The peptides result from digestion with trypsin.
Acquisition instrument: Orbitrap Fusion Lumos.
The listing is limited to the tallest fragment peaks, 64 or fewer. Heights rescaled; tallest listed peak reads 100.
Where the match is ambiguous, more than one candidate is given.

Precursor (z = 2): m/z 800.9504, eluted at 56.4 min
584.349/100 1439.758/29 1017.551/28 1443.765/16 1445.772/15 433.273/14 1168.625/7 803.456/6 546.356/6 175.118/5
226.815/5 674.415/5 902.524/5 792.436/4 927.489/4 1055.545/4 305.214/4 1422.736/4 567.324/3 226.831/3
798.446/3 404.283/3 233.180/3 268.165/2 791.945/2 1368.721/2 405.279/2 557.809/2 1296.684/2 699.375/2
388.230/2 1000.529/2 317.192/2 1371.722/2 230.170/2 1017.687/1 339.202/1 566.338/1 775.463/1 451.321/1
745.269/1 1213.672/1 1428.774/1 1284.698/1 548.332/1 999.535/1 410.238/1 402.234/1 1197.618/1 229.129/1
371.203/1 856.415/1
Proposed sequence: (+304.21)-QLQEVDPVAAAR (99%)
Modified residues: a TMTpro tag on the N-terminus; Elemental formula: C63[13C]7H118N18[15N]2O22; Theoretical neutral mass: 1599.8905 Da; Bonds covered: 9 of 11; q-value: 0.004; Precursor neutral mass: 1599.886 Da; Order not fixed by the main ion series: P7-V8
Fragment ions: 175.118 -> y1, 317.192 -> y3, 388.230 -> y4, 584.349 -> y6, 699.375 -> y7, 798.446 -> y8, 927.489 -> y9, 1055.545 -> y10, 1168.625 -> y11, 433.273 -> b1, 546.356 -> b2, 674.415 -> b3, 803.456 -> b4, 902.524 -> b5, 1017.551 -> b6, 1213.672 -> b8, 1284.698 -> b9, 229.129 -> y2-NH3, 371.203 -> y4-NH3, 567.324 -> y6-NH3, 999.535 -> b6-H2O, 1000.529 -> b6-NH3, 405.279 -> a1, 775.463 -> a4, 791.945 -> precursor-H2O 2+, 792.436 -> precursor-NH3 2+, 268.165 -> int(PVA), 339.202 -> int(PVAA), 410.238 -> int(PVAAA), 305.214 -> tag ion